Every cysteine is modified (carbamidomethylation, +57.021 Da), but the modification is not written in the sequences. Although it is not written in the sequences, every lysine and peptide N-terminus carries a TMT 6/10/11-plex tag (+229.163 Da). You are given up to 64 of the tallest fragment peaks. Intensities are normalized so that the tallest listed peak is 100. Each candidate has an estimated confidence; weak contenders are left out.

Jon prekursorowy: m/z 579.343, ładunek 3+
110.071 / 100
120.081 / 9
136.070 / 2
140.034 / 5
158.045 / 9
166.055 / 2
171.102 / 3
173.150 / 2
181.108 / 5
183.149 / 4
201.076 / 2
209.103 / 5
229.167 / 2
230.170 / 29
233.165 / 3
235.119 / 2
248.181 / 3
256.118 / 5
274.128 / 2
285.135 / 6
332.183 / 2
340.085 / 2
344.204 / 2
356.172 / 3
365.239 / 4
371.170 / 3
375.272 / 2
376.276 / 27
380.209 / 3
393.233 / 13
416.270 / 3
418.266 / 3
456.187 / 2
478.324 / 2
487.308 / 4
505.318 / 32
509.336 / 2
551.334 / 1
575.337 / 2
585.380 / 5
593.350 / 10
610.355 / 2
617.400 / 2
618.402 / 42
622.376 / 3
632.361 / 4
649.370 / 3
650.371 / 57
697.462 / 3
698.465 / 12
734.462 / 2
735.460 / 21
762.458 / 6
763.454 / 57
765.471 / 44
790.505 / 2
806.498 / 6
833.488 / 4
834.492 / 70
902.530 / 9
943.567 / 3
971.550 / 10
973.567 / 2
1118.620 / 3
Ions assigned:
376.276 y1+ +K
505.318 y2+ +E
618.402 y3+ +L
765.471 y4+ +F
902.530 y5+ +H
973.567 y6+ +A
393.233 b1+ +Y
593.350 b3+ +LS
650.371 b4+ +G
763.454 b5+ +I
834.492 b6+ +A
971.550 b7+ +H
1118.620 b8+ +F
487.308 y2-H2O+
575.337 b3-H2O+
632.361 b4-H2O+
365.239 a1+
478.324 a2+
622.376 a4+
735.460 a5+
806.498 a6+
181.108 int AH-CO
209.103 int AH
285.135 int HF
356.172 int AHF
110.071 immonium H
120.081 immonium F
230.170 tag ion
Best match: YLSGIAHFLEK - 0.99
Elemental formula: C77[13C]8H132N16[15N]2O20
Monoisotopic mass: 1735.0074 Da
Share of listed intensity explained: 84%
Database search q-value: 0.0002
Source protein: Mitochondrial-processing peptidase subunit alpha (PMPCA, Q10713)
Location: 104-114
Organism: Homo sapiens
Measured neutral mass: 1735.007 Da
Stretches of unproven order: L2-S3

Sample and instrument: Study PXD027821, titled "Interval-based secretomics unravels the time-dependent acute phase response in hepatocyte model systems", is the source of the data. The sample is from Homo sapiens. The sample: material: secretome (cell culture supernatant). For digestion, trypsin was used. The data come from Q Exactive.